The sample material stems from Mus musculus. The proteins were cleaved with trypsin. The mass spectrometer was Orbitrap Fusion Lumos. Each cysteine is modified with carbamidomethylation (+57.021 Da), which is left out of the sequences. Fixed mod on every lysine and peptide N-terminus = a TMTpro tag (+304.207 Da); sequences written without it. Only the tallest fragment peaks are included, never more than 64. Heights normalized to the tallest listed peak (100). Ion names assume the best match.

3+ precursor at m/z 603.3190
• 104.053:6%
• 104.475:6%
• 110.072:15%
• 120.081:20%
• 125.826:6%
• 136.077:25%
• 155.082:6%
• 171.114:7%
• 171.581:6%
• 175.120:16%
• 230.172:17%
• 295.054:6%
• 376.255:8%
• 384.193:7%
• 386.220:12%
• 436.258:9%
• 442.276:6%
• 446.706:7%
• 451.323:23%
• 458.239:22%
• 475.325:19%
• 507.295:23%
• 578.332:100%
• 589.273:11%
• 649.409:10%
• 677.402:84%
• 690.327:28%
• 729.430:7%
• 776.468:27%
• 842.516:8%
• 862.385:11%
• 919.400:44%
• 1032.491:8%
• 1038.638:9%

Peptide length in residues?
15 residues in total.

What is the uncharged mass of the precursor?
Evaluating 3 × (m/z − 1.00728) gives 1806.935 Da.

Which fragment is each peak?
578.332 is b3+ | 677.402 is b4+ | 919.400 is y9+ | 690.327 is y6+ | 776.468 is b5+ | 507.295 is b2+ | 458.239 is y4+ | 175.120 is y1+ | 862.385 is y8+ | 649.409 is a4+ | 436.258 is b1+ | 1032.491 is y10+ | 171.114 is internal-AV | 384.193 is y3-NH3+ | 104.053 is imm M | 155.082 is internal-GP

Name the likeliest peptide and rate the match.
{"MAAVVLGGDTMGPER": "99%"}

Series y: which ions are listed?
y1, y4, y6, y8, y9 and y10.